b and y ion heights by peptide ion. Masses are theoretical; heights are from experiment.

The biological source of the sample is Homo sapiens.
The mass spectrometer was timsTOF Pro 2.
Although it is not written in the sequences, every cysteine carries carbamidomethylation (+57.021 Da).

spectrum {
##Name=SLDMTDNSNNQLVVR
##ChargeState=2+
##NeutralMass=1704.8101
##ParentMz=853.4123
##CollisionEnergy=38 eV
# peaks
274.187 1000 y2;
316.150 524 b3;
373.256 695 y3;
486.340 305 y4;
548.238 476 b5;
614.398 743 y5;
663.265 248 b6;
728.441 381 y6;
842.484 248 y7;
864.340 257 b8;
929.516 819 y8;
1043.559 324 y9;
1158.586 381 y10;
1259.634 105 y11
}

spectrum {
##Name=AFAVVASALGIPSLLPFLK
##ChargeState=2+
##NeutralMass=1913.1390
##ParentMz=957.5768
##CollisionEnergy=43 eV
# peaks
290.150 316 b3;
389.218 380 b4;
488.287 450 b5;
504.318 1000 y4;
559.324 345 b6;
646.356 292 b7;
717.393 462 b8;
830.477 386 b9;
887.499 140 b10;
914.571 240 y8;
1000.583 58 b11;
1027.655 205 y9;
1084.677 409 y10;
1097.635 246 b12;
1197.760 275 y11;
1268.798 170 y12;
1355.830 76 y13;
1426.867 64 y14
}

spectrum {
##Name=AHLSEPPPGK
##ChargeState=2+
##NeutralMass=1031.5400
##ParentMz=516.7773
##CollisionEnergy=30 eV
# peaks
301.187 1000 y3;
322.187 482 b3;
398.240 411 y4;
409.219 982 b4;
495.293 893 y5;
538.262 500 b5;
711.367 607 y7;
824.451 179 y8
}

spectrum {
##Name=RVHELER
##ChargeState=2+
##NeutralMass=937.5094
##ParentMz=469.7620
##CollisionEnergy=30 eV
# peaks
393.236 1000 b3;
417.246 726 y3;
522.278 355 b4;
546.288 791 y4;
635.362 242 b5;
683.347 871 y5;
764.405 468 b6;
782.416 452 y6
}

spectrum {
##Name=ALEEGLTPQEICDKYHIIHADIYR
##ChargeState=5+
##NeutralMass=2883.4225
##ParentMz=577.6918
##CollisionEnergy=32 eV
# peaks
387.698 1000 y6++;
443.214 385 b4;
451.266 128 y3;
500.235 539 b5;
569.312 526 y9++;
637.330 654 y5;
774.389 654 y6;
852.420 923 y13++;
887.473 179 y7;
908.962 141 y14++;
1000.557 526 y8;
1137.616 128 y9
}

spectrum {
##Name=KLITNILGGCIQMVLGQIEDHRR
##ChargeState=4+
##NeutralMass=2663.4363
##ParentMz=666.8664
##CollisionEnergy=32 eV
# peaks
234.643 1000 y3++;
355.270 441 b3;
456.318 98 b4;
468.279 225 y3;
562.302 520 y9++;
570.361 118 b5;
611.836 588 y10++;
677.356 235 y11++;
683.445 343 b6;
741.386 745 y12++;
797.928 98 y13++;
906.454 529 y15++;
910.572 647 b9;
934.965 461 y16++;
991.507 480 y17++;
1070.603 529 b10;
1183.687 225 b11
}

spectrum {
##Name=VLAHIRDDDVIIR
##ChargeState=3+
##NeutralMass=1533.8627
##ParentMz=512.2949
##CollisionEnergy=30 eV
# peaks
213.160 539 b2;
401.287 291 y3;
423.222 496 y7++;
500.355 1000 y4;
501.272 837 y8++;
557.814 410 y9++;
567.799 94 b10++;
615.382 94 y5;
626.344 846 y10++;
661.862 957 y11++;
690.441 402 b6;
718.404 402 y12++;
730.409 547 y6;
845.436 487 y7;
1001.537 120 y8;
1035.522 85 b9
}

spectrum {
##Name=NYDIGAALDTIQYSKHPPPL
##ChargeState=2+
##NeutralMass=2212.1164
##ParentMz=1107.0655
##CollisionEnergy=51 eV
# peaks
326.207 240 y3;
393.140 490 b3;
423.260 1000 y4;
560.319 110 y5;
563.246 100 b5;
634.283 470 b6;
705.320 380 b7;
938.509 500 y8;
1147.563 220 b11;
1280.700 380 y11;
1438.685 100 b13;
1579.848 210 y14
}

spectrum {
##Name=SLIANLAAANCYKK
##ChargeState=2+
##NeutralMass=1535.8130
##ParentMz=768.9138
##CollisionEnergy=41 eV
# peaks
201.123 292 b2;
275.208 161 y2;
314.207 1000 b3;
385.245 316 b4;
438.271 371 y3;
499.287 567 b5;
598.302 622 y4;
612.372 330 b6;
683.409 251 b7;
712.345 230 y5;
754.446 107 b8;
783.382 333 y6;
854.419 433 y7;
925.456 742 y8;
1038.540 82 y9;
1099.556 69 b11;
1152.583 440 y10;
1223.620 323 y11;
1336.704 206 y12
}

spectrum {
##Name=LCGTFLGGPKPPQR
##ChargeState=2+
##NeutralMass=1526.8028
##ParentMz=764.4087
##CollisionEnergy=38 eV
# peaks
274.122 232 b2;
331.143 106 b3;
400.230 51 y3;
432.191 283 b4;
497.283 1000 y4;
579.260 131 b5;
625.378 354 y5;
692.344 126 b6;
722.431 399 y6;
749.365 313 b7;
779.452 106 y7;
836.474 490 y8;
903.439 227 b9;
949.558 298 y9;
1031.534 399 b10;
1096.626 56 y10;
1128.587 157 b11;
1197.674 51 y11;
1254.695 167 y12;
1353.698 51 b13;
1414.726 106 y13
}

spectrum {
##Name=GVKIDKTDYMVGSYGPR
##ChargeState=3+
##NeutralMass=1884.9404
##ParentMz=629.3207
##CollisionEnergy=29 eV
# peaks
272.172 141 y2;
329.193 60 y3;
398.276 30 b4;
429.240 117 b8++;
433.713 168 y8++;
492.257 117 y4;
510.772 160 b9++;
513.303 89 b5;
576.292 144 b10++;
579.289 301 y5;
623.282 79 y11++;
625.826 35 b11++;
636.310 1000 y6;
641.398 173 b6;
687.330 173 y12++;
735.378 450 y7;
801.385 30 y14++;
857.473 130 b8;
865.433 176 y15++;
866.419 203 y8;
1020.536 106 b9;
1029.482 30 y9;
1151.577 27 b10;
1245.557 214 y11;
1250.645 65 b11
}

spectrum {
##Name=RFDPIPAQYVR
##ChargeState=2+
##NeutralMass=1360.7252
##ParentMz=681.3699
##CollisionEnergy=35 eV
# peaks
274.187 338 y2;
304.177 344 b2;
419.204 1000 b3;
565.309 344 y4;
629.341 172 b5;
733.399 73 y6;
846.483 258 y7;
925.489 318 b8;
943.536 517 y8;
1058.563 285 y9;
1088.552 384 b9;
1187.621 159 b10;
1205.631 245 y10
}

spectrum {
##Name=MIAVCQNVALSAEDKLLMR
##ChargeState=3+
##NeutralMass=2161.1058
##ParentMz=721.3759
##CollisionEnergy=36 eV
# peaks
245.132 455 b2;
388.228 714 y6++;
415.237 299 b4;
419.243 156 y3;
488.268 1000 y8++;
532.328 468 y4;
623.845 714 y11++;
660.423 312 y5;
730.401 169 y13++;
794.430 649 y14++;
874.445 753 y15++;
904.492 675 y7;
923.979 156 y16++;
959.498 377 y17++;
975.529 571 y8;
987.475 442 b9;
1062.561 364 y9;
1175.645 506 y10;
1246.682 662 y11;
1345.751 260 y12
}